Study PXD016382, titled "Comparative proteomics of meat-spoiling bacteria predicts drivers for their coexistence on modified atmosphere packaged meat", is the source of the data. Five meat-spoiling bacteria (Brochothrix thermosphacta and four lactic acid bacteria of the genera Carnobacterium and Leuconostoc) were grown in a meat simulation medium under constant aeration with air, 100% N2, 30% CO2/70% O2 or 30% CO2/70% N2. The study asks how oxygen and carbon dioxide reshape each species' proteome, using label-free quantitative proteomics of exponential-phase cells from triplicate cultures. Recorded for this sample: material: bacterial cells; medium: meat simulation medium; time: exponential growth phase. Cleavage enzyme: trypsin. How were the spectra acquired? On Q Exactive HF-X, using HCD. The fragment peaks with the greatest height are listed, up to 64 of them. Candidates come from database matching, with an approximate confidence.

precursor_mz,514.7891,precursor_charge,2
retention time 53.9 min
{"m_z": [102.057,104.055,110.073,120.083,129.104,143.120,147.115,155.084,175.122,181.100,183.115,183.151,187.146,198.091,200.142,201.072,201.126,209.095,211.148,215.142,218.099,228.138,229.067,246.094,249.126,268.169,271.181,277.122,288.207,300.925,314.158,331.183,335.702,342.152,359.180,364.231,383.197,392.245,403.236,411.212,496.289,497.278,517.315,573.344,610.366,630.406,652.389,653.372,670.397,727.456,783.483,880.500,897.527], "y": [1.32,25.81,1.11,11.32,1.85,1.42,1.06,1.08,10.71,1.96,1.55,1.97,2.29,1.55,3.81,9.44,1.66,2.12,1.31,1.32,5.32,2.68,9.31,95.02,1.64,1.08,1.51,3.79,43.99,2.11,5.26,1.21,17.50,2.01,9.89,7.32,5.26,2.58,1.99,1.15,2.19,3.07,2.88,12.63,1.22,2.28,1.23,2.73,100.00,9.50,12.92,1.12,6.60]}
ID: MNLPGLDLR
Confidence: 99%
PTMs: none | Precursor mass error: +14.8 ppm | Explained intensity: 82% | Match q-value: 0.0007 | Stretches of unproven order: G5-L6
Assigned peaks: 670.397 (y6), 246.094 (b2), 288.207 (y2), 104.055 (imm M), 335.702 (y6^2+), 783.483 (y7), 573.344 (y5), 175.122 (y1), 359.180 (b3), 229.067 (b2-NH3), 897.527 (y8), 218.099 (a2), 383.197 (internal PGLD), 200.142 (internal NL-CO), 653.372 (y6-NH3), 228.138 (internal NL), 392.245 (y7^2+), 342.152 (b3-NH3), 403.236 (y3), 183.151 (internal LP-CO), 271.181 (y2-NH3), 211.148 (internal LP), 652.389 (y6-H2O), 331.183 (a3), 880.500 (y8-NH3), 155.084 (internal PG), 268.169 (internal LPG)